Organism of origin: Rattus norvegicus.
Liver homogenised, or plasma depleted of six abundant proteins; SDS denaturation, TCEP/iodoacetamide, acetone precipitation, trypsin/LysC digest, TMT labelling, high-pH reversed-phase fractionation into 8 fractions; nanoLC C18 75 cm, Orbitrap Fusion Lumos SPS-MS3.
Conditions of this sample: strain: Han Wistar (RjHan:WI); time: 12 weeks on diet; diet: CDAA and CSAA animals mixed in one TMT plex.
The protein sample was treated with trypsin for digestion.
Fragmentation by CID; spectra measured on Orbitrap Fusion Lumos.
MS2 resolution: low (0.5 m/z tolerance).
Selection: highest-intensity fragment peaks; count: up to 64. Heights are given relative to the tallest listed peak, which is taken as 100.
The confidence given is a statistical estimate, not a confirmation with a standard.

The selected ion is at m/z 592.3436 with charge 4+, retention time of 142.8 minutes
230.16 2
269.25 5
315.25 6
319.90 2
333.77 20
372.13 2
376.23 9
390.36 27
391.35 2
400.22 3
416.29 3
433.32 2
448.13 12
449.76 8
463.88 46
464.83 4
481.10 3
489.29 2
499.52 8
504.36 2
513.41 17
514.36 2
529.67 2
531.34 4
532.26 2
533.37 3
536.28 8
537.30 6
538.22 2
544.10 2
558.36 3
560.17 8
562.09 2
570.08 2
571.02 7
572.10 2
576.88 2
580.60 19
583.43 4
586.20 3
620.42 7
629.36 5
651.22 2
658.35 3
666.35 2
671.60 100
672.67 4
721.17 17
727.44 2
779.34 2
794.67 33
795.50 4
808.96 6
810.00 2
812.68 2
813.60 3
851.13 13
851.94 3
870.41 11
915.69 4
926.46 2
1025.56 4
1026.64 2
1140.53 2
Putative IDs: {"[+229.1629]-GIHELFVPENK[+229.1629]IDQIR": "99%"}
Calculated monoisotopic mass: 2365.3524 Da
Precursor mass error: -3.0 ppm
Matched intensity: 64%
Bonds covered: 9 of 15
Measured neutral mass: 2365.345 Da
Stretches of unproven order: G1-I2, P8-E9, N10-I12, Q14-R16
Explained peaks: 269.25 b3²⁺; 333.77 b4²⁺; 390.36 b5²⁺; 400.22 b2; 416.29 y3; 448.13 y9³⁺; 463.88 b6²⁺; 513.41 b7²⁺ or y4-H2O; 531.34 y4; 532.26 y4 M+1; 558.36 y7²⁺; 666.35 b4; 671.60 y9²⁺; 721.17 y10²⁺; 794.67 y11²⁺; 851.13 y12²⁺; 915.69 y13²⁺; 926.46 b6; 1025.56 b7; 1026.64 b7 M+1